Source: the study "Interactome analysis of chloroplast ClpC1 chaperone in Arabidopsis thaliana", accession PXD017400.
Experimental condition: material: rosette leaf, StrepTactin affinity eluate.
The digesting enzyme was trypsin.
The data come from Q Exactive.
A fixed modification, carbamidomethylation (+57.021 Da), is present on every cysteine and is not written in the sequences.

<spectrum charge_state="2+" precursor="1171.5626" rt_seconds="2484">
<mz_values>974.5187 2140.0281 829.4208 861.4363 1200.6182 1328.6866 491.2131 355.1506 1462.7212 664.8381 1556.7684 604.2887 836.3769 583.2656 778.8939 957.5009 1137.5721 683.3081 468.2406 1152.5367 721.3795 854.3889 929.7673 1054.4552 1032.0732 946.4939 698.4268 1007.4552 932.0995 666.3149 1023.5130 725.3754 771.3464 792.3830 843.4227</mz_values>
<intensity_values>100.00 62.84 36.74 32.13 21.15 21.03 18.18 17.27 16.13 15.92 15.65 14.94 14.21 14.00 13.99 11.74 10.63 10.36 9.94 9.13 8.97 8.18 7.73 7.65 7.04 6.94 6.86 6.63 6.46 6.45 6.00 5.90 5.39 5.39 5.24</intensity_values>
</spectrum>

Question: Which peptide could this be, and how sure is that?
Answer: FEVDIKELPEQIDTSTYMPS (very strong, 99%)

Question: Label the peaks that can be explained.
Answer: b4 at 491.2131, b5 at 604.2887, b11++ at 664.8381, b12++ at 721.3795, b13++ at 778.8939, b14++ at 829.4208, b7-H2O at 843.4227, b7 at 861.4363, b8-NH3 at 957.5009, b8 at 974.5187, b10 at 1200.6182, b11 at 1328.6866, b13 at 1556.7684, b18 at 2140.0281

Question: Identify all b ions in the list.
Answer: b4, b5, b7, b8, b10, b11, b12, b13, b14 and b18.

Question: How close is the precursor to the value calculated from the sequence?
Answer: The error is +3.0 ppm, given a calculated m/z of 1171.5590.

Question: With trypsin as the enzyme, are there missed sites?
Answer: 1, C-terminal to K6.